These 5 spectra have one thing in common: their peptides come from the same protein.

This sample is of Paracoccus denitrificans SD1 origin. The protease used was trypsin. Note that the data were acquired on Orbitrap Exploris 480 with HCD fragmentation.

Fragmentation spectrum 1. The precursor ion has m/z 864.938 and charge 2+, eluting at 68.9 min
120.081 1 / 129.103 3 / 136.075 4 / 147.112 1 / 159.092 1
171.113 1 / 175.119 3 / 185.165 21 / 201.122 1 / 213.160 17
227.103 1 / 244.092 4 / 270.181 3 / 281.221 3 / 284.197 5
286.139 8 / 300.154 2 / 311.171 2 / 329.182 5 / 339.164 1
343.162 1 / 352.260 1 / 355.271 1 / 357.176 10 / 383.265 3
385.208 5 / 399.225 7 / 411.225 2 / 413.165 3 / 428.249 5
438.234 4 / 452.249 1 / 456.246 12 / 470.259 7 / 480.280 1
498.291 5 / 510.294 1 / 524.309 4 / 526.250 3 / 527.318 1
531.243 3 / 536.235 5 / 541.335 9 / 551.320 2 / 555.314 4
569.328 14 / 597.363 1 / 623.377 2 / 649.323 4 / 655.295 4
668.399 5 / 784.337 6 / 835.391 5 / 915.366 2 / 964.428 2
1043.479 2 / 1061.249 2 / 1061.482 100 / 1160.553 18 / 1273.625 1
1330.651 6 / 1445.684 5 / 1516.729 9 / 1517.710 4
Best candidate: LVADGLVPEGEIEEMK
Confidence: high, 99%
Other contenders: none found
Peak annotations: 129.103 -> y1-H2O; 147.112 -> y1; 171.113 -> internal VA; 185.165 -> a2; 213.160 -> b2; 227.103 -> internal PE; 244.092 -> internal ADG; 270.181 -> internal GLV; 284.197 -> b3; 286.139 -> internal VAD; 300.154 -> internal GEI; 343.162 -> internal VADG; 357.176 -> internal ADGL; 385.208 -> internal DGLV; 399.225 -> b4; 413.165 -> internal PEGE; 428.249 -> a5; 438.234 -> b5-H2O; 456.246 -> b5; 526.250 -> internal PEGEI; 531.243 -> y9++; 536.235 -> y4; 541.335 -> a6; 551.320 -> b6-H2O; 569.328 -> b6; 649.323 -> y5; 655.295 -> internal PEGEIE; 668.399 -> b7; 835.391 -> y7; 964.428 -> y8; 1043.479 -> y9-H2O; 1061.482 -> y9; 1160.553 -> y10; 1273.625 -> y11; 1330.651 -> y12; 1445.684 -> y13; 1516.729 -> y14

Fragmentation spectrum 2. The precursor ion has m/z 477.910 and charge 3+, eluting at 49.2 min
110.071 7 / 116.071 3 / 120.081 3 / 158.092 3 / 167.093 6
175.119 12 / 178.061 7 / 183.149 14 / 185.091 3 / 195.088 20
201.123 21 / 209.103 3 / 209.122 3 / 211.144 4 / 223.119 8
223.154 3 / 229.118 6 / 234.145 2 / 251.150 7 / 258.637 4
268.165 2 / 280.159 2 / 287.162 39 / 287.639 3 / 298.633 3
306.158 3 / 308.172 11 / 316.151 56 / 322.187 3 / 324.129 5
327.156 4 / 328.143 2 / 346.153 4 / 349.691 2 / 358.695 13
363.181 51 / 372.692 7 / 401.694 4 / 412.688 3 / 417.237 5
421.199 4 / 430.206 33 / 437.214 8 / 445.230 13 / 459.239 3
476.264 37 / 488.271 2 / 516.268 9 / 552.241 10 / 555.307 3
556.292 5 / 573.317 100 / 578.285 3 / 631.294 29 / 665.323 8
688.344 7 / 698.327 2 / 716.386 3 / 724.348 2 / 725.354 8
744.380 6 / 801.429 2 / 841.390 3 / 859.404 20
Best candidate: GHLHADLDPLGMR
Confidence: high, 99%
Other contenders: none found
Peak annotations: 110.071 -> imm(H); 158.092 -> y1-NH3; 167.093 -> a2; 175.119 -> y1; 183.149 -> internal PL-CO; 195.088 -> b2; 201.123 -> internal DL-CO; 209.103 -> internal HA; 211.144 -> internal PL; 223.119 -> b4++; 223.154 -> internal HL-CO; 229.118 -> internal DL; 251.150 -> internal HL; 258.637 -> b5++; 268.165 -> internal PLG; 287.162 -> y5++; 306.158 -> y2; 308.172 -> b3; 316.151 -> b6++; 322.187 -> internal LHA; 324.129 -> internal HAD; 346.153 -> y3-NH3; 363.181 -> y3; 372.692 -> b7++; 417.237 -> a4; 421.199 -> b8-H2O++; 430.206 -> b8++; 437.214 -> internal LHAD; 445.230 -> b4; 459.239 -> y4-NH3; 476.264 -> y4; 488.271 -> a5; 516.268 -> b5; 556.292 -> y5-NH3; 573.317 -> y5; 631.294 -> b6; 688.344 -> y6; 716.386 -> a7; 744.380 -> b7; 801.429 -> y7; 841.390 -> b8-H2O; 859.404 -> b8

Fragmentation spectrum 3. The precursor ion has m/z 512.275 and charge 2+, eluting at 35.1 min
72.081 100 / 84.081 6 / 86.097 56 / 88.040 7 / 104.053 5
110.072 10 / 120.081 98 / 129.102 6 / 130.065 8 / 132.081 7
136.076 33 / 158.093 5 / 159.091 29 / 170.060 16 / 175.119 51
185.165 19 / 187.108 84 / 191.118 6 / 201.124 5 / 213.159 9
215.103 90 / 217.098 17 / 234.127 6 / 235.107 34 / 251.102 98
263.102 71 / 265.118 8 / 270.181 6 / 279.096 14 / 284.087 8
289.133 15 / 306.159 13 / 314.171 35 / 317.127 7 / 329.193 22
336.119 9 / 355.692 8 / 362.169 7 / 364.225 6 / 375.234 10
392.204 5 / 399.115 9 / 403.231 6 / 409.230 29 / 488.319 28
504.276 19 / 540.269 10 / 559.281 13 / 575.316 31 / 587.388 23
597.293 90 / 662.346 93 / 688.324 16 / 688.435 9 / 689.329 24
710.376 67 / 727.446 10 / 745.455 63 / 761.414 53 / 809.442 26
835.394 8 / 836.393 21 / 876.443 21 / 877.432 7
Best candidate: DVVIGMPHR
Confidence: high, 99%
Other contenders: none found
Peak annotations: 72.081 -> imm(V); 86.097 -> imm(L/I); 88.040 -> a1; 104.053 -> imm(M); 110.072 -> imm(H); 158.093 -> y1-NH3; 175.119 -> y1; 187.108 -> a2; 215.103 -> b2; 270.181 -> internal VIG; 314.171 -> b3; 355.692 -> y6++; 392.204 -> y3-NH3; 409.230 -> y3; 540.269 -> y4; 597.293 -> y5; 710.376 -> y6; 809.442 -> y7
Apparently also in the isolation window: FDVSATVER (2+, m/z 512.26): 263.102 -> b2; 362.169 -> b3; 403.231 -> y3; 504.276 -> y4; 575.316 -> y5; 662.346 -> y6; 761.414 -> y7; 876.443 -> y8

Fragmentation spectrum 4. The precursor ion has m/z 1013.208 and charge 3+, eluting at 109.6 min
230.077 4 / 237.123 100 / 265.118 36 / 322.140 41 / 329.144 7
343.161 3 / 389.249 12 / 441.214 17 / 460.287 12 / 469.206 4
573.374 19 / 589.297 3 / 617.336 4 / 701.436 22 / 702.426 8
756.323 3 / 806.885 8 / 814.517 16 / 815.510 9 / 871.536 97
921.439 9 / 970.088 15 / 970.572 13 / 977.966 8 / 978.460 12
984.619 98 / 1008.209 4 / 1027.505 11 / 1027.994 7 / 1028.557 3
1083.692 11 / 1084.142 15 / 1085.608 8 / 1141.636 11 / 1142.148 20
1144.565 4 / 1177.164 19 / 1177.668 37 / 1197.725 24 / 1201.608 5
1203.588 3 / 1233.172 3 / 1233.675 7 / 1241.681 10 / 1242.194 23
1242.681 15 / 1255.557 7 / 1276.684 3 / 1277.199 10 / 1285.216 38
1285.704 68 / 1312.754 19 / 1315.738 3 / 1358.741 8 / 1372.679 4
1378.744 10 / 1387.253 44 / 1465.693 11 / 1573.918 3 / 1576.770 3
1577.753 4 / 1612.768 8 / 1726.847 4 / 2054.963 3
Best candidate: TYGFSEADLDRPIFIDNVLGLQIATIR
Confidence: high, 99%
Other contenders: none found
Peak annotations: 230.077 -> internal DN; 237.123 -> a2; 265.118 -> b2; 322.140 -> b3; 329.144 -> internal DNV; 343.161 -> internal IDN; 389.249 -> y3; 441.214 -> a4; 460.287 -> y4; 469.206 -> b4; 573.374 -> y5; 701.436 -> y6; 756.323 -> b7; 806.885 -> b14++; 814.517 -> y7; 871.536 -> y8; 970.088 -> y17++; 977.966 -> b17++; 978.460 -> b17++ 13C; 984.619 -> y9; 1027.505 -> b18++; 1083.692 -> y10; 1084.142 -> y19++; 1141.636 -> y20++; 1142.148 -> y20++ 13C; 1177.164 -> y21++; 1177.668 -> y21++ 13C; 1197.725 -> y11; 1233.172 -> y22-NH3++; 1233.675 -> y22-NH3++ 13C; 1241.681 -> y22++; 1255.557 -> b11; 1276.684 -> y23-NH3++; 1285.216 -> y23++; 1312.754 -> y12; 1358.741 -> y24++; 1378.744 -> y25-NH3++; 1387.253 -> y25++; 1465.693 -> b13; 1612.768 -> b14

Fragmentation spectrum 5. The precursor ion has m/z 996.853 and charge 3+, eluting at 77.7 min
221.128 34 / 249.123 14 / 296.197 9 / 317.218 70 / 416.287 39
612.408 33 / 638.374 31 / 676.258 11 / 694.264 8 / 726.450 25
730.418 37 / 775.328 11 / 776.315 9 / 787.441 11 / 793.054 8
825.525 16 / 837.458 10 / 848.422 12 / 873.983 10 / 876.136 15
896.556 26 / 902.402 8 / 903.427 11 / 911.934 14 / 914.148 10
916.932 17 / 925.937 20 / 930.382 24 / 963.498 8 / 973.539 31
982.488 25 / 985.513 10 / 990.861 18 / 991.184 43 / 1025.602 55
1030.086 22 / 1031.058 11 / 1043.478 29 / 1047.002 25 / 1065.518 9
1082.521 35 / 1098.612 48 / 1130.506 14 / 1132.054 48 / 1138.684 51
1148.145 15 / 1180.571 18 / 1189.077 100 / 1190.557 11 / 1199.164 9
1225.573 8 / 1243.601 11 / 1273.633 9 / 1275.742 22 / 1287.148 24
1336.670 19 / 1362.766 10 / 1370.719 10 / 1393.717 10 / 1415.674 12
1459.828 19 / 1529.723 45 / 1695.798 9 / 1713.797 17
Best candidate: TFDDNTVHLSLTANPSHLEAVNPVVLGK
Confidence: high, 99%
Other contenders: none found
Peak annotations: 221.128 -> a2; 249.123 -> b2; 296.197 -> internal PVV; 317.218 -> y3; 416.287 -> y4; 612.408 -> y6; 638.374 -> y12++; 676.258 -> b6-H2O; 694.264 -> b6; 726.450 -> y7; 730.418 -> y14++; 775.328 -> b7-H2O; 776.315 -> b7-NH3; 787.441 -> y15++; 825.525 -> y8; 896.556 -> y9; 914.148 -> y26+++; 916.932 -> b17-H2O++; 925.937 -> b17++; 973.539 -> y19++; 982.488 -> b18++; 991.184 -> precursor-NH3+++; 1025.602 -> y10; 1030.086 -> y20++; 1043.478 -> b9; 1047.002 -> b19++; 1082.521 -> b20++; 1098.612 -> y21++; 1130.506 -> b10; 1132.054 -> b21++; 1138.684 -> y11; 1148.145 -> y22++; 1180.571 -> b22-NH3++; 1189.077 -> b22++; 1243.601 -> b11; 1275.742 -> y12; 1336.670 -> b25++; 1362.766 -> y13; 1370.719 -> y26++; 1415.674 -> b13; 1459.828 -> y14; 1529.723 -> b14; 1695.798 -> b16-H2O; 1713.797 -> b16

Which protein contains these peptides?
2-oxoglutarate dehydrogenase E1 component (Pden_0555, A1AZH3).

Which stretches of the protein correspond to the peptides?
GHLHADLDPLGMR (138-150), TYGFSEADLDRPIFIDNVLGLQIATIR (162-188), DVVIGMPHR (289-297), TFDDNTVHLSLTANPSHLEAVNPVVLGK (345-372), LVADGLVPEGEIEEMK (530-545).

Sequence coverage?
Coverage by residue: 93 of 988 (9%).